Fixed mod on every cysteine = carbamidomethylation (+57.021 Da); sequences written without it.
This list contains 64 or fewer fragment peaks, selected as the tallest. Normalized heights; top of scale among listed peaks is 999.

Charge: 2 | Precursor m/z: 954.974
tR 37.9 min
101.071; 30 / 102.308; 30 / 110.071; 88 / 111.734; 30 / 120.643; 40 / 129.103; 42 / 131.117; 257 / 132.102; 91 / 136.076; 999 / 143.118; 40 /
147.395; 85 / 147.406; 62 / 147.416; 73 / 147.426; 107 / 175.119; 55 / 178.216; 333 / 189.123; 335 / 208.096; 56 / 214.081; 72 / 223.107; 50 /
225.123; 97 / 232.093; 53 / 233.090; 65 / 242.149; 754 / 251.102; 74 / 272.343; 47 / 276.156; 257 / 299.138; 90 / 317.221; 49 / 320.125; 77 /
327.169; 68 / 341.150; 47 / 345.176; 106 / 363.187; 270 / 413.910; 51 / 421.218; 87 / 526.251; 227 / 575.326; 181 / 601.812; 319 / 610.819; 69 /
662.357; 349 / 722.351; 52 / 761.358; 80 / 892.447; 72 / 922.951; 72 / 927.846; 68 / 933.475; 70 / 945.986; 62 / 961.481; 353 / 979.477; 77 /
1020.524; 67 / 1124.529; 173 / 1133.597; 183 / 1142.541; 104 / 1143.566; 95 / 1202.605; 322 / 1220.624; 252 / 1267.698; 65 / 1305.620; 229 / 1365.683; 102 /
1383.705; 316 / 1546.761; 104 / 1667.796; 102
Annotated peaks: y1 = 132.102; y2 = 189.123; y3 = 276.156; y4 = 363.187; y5 = 526.251; y16 = 1667.796; b2 = 242.149; b5 = 575.326; b6 = 662.357; b9 = 933.475; b10 = 1020.524; b11 = 1133.597; b12 = 1220.624; b12²⁺ = 610.819; b13 = 1383.705; b14 = 1546.761; y4-H2O = 345.176; b2-NH3 = 225.123; b12-H2O = 1202.605; b12-H2O²⁺ = 601.812; b13-H2O = 1365.683; prec-H2O²⁺ = 945.986; int SSG-H2O = 214.081; int SY-CO = 223.107; int SSG = 232.093; int SY-H2O = 233.090; int SY = 251.102; int PVHS = 421.218; imm Q = 101.071; imm H = 110.071; imm Y = 136.076
Leading candidate: LQPVHSPSSSLSYYSSGL
Match probability: 0.99
PTMs: none; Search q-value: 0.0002; Observed mass: 1907.933 Da; Termini: one end was not made by the enzyme; Stretches of unproven order: L1-Q2, P3-H5, P7-S9

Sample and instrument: The sample: run type: standard; material: synthetic tryptic peptide pool. Spectra were acquired by HCD fragmentation; the instrument was Orbitrap Fusion ETD. These are synthetic peptides, not a digest.